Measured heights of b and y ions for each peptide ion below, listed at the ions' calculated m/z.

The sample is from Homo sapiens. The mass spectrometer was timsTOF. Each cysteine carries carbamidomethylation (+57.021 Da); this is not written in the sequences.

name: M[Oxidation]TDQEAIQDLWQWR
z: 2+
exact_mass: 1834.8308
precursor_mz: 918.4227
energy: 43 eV
productMz: [249.090, 361.198, 364.117, 489.257, 492.176, 621.218, 675.336, 692.256, 788.420, 805.340, 903.447, 933.398, 1031.506, 1048.425, 1144.590, 1161.509, 1215.627, 1344.670, 1347.589, 1472.728, 1475.647, 1587.755, 1661.726, 1688.803]
intensity: [0.16, 0.62, 0.20, 0.78, 0.46, 0.59, 0.75, 0.66, 0.33, 0.54, 0.29, 0.19, 1.00, 0.09, 0.37, 0.06, 0.35, 0.12, 0.04, 0.05, 0.02, 0.02, 0.02, 0.02]
annotation: ["b2", "y2", "b3", "y3", "b4", "b5", "y4", "b6", "y5", "b7", "y6", "b8", "y7", "b9", "y8", "b10", "y9", "y10", "b11", "y11", "b12", "y12", "b13", "y13"]

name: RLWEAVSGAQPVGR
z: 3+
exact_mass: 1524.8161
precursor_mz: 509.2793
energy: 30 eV
productMz: [331.209, 386.209, 428.262, 456.272, 556.320, 585.314, 656.352, 684.379, 685.365, 755.420, 771.411, 842.452, 899.473, 970.510]
intensity: [0.22, 0.54, 0.83, 0.58, 0.31, 0.53, 1.00, 0.50, 0.49, 0.70, 0.80, 0.25, 0.07, 0.40]
annotation: ["y3", "y8^2+", "y4", "b3", "y5", "b4", "b5", "y7", "y13^2+", "b6", "y8", "b7", "b8", "b9"]

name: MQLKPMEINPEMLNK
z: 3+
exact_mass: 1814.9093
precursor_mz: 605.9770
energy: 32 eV
productMz: [260.106, 261.156, 366.191, 373.190, 374.240, 423.213, 429.714, 486.256, 501.285, 505.280, 598.338, 634.323, 658.323, 729.379, 731.376, 845.419, 858.421, 958.503, 971.505, 1085.548, 1087.545, 1218.586, 1315.638]
intensity: [0.16, 0.17, 0.47, 0.18, 0.11, 0.20, 0.25, 0.25, 0.20, 0.40, 0.15, 0.20, 0.22, 0.31, 1.00, 0.29, 0.32, 0.17, 0.19, 0.18, 0.18, 0.16, 0.07]
annotation: ["b2", "y2", "y6^2+", "b3", "y3", "y7^2+", "b7^2+", "b8^2+", "b4", "y4", "b5", "y5", "y11^2+", "b6", "y6", "y7", "b7", "y8", "b8", "b9", "y9", "y10", "y11"]

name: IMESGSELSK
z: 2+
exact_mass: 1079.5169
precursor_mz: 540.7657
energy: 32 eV
productMz: [234.145, 347.229, 374.174, 476.271, 563.304, 605.260, 620.325, 707.357, 734.303, 836.400, 967.440]
intensity: [0.31, 0.21, 0.33, 0.33, 0.12, 0.17, 0.21, 0.45, 0.08, 1.00, 0.31]
annotation: ["y2", "y3", "b3", "y4", "y5", "b6", "y6", "y7", "b7", "y8", "y9"]

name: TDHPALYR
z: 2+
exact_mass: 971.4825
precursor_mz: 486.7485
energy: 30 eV
productMz: [338.182, 354.141, 451.266, 522.303, 619.356, 756.415]
intensity: [0.07, 0.19, 0.15, 0.24, 1.00, 0.13]
annotation: ["y2", "b3", "y3", "y4", "y5", "y6"]

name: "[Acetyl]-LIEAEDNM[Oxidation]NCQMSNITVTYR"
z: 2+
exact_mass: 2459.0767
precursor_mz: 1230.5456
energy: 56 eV
productMz: [338.182, 439.230, 538.298, 639.346, 752.430, 866.473, 953.505, 1084.546, 1212.604, 1372.635]
intensity: [0.42, 0.26, 0.40, 1.00, 0.30, 0.18, 0.04, 0.25, 0.21, 0.16]
annotation: ["y2", "y3", "y4", "y5", "y6", "y7", "y8", "y9", "y10", "y11"]

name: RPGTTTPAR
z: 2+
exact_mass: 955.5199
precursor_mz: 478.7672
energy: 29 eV
productMz: [513.278, 614.326, 646.352, 703.373, 782.416, 800.426]
intensity: [1.00, 0.79, 0.80, 0.58, 0.09, 0.65]
annotation: ["b5", "b6", "y6", "y7", "b8", "y8"]